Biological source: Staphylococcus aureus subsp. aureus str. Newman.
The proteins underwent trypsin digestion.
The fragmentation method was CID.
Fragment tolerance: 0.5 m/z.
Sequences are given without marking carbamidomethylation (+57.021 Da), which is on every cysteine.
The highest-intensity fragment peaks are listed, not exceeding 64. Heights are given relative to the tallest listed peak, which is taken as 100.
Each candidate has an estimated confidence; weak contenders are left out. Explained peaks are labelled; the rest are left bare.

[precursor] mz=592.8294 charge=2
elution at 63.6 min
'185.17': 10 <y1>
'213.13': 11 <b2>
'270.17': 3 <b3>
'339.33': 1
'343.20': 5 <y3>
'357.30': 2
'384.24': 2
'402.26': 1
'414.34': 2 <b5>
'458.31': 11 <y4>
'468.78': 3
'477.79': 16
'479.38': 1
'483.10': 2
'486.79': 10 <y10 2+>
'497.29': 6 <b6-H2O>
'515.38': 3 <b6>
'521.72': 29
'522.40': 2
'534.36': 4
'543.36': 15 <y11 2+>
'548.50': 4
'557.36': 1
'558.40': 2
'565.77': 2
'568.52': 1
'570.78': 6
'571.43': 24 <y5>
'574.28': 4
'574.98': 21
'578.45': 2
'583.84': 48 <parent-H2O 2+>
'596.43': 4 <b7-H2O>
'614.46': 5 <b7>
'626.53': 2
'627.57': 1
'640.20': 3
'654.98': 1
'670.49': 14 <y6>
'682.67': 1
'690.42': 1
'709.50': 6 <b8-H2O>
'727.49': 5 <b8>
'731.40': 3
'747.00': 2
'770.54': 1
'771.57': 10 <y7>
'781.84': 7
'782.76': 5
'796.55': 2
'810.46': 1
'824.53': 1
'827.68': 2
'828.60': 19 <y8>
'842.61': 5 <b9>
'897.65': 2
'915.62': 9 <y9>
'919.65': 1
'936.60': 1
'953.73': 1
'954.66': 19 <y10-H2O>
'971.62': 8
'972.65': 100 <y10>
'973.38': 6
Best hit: VIGSGTVLDSAR[Label:13C(6)15N(4)] (almost certain)
Modifications: a heavy SILAC label on R12; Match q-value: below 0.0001; From protein: L-lactate dehydrogenase 2 (ldh2, A6QK89); Protein positions: 143-154; Observed mass: 1183.644 Da